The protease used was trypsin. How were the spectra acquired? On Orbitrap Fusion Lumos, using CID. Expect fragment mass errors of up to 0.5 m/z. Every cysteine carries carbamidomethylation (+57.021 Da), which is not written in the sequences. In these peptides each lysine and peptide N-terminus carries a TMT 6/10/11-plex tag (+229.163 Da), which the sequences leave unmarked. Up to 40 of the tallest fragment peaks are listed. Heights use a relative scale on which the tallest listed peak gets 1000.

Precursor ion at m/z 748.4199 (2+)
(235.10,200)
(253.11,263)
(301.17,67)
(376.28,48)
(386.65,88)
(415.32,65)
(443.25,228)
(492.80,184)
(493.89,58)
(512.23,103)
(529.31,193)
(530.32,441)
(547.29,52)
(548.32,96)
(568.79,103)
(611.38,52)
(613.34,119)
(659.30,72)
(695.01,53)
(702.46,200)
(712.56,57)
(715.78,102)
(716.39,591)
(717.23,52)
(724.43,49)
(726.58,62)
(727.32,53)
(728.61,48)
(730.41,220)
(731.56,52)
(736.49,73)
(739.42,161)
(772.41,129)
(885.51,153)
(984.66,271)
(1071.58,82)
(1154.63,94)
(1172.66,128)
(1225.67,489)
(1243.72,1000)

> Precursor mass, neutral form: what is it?
In daltons, 1494.825, from (m/z − 1.00728) × 2.

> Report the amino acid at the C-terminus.
H (histidine).

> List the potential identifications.
GTPSSLLVSTAPH 0.99

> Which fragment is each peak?
y2 (253.11), y5 (512.23), y6 (611.38), y7 (724.43), b5 (659.30), b6 (772.41), b7 (885.51), b8 (984.66), b9 (1071.58), b10 (1172.66), b11 (1243.72), y2-H2O (235.10), b10-H2O (1154.63), b11-H2O (1225.67), precursor-H2O++ (739.42)

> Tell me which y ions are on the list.
y2, y5, y6 and y7.